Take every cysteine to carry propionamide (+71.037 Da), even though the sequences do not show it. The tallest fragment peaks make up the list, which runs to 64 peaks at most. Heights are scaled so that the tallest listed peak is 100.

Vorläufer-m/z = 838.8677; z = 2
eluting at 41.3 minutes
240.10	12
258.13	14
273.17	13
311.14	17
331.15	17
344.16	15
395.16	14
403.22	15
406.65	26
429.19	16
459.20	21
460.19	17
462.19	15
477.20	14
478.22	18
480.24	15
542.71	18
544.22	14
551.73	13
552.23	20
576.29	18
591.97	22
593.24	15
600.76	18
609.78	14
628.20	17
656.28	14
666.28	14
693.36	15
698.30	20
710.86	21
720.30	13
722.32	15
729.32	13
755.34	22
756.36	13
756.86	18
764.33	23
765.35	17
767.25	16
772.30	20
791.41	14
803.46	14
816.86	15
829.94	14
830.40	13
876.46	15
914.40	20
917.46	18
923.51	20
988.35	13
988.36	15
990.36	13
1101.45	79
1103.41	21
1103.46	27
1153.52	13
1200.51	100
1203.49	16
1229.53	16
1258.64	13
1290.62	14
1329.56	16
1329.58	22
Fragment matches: y5+ 576.29 | b8+ 988.36 | b9+ 1101.45 | b10+ 1200.51 | b10++ 600.76 | b13++ 764.33 | y4-H2O+ 459.20 | y4-NH3+ 460.19 | b9-NH3++ 542.71 | b11-NH3++ 656.28 | b12-NH3++ 720.30 | b13-H2O++ 755.34
Sequence: NMCEHSNTLVQQAM
Confidence: tentative
Observed mass: 1675.721 Da

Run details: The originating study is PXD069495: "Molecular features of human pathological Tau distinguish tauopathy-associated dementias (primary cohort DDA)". Organism of origin: Homo sapiens. The sample: material: cerebral cortex; clinical group: chronic traumatic encephalopathy; extract: sarkosyl-insoluble fraction. Digestion was done with trypsin. What were the spectra measured on? timsTOF Pro.